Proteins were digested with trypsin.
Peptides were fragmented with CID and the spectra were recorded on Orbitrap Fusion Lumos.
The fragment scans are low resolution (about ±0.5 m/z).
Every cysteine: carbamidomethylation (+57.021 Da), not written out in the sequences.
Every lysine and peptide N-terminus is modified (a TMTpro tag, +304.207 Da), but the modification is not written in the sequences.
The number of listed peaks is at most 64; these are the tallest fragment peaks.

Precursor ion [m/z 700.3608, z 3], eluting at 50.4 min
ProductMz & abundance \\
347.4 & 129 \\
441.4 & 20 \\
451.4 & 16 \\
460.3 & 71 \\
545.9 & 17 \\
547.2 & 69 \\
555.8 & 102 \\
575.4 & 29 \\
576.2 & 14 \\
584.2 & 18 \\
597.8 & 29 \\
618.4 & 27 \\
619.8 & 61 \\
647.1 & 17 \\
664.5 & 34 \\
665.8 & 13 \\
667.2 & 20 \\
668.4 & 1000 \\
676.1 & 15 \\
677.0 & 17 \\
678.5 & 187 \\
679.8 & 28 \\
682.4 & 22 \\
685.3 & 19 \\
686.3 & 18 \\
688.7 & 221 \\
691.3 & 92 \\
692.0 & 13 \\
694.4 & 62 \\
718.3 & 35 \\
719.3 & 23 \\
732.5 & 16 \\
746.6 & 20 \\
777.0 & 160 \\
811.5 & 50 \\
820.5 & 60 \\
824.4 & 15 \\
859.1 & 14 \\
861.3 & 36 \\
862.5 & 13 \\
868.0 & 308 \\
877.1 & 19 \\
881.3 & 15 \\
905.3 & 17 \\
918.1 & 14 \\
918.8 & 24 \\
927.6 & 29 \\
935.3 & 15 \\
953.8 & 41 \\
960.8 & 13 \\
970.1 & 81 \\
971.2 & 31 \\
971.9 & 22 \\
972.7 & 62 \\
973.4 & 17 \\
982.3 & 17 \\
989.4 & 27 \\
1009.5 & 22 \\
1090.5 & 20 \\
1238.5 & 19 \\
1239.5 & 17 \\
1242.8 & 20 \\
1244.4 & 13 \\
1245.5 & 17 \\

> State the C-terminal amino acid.
It is arginine (R).

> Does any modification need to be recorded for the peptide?
No.

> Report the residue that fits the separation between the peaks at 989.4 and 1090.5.
With a residue mass of 101.0, threonine (T) matches the gap of 101.1.

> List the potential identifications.
1. AAEAAYQTGADQASITAR, probability 99%

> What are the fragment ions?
[(347.4, "y3"), (460.3, "y4"), (547.2, "y5"), (555.8, "b8^2"), (575.4, "b9-18^2"), (618.4, "y6"), (619.8, "b10^2"), (668.4, "b11-18^2"), (682.4, "y13-18^2"), (691.3, "y13^2"), (694.4, "precursor-18^3"), (718.3, "b5"), (777.0, "b13^2"), (811.5, "b14-18^2"), (820.5, "b14^2"), (861.3, "y8"), (868.0, "b15-18^2"), (927.6, "b16^2"), (989.4, "y10"), (1009.5, "b7"), (1090.5, "y11")]

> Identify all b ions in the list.
b5, b7, b8, b10, b13, b14 and b16.

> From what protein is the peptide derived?
Diablo IAP-binding mitochondrial protein (DIABLO, Q9NR28), residues 167 to 184.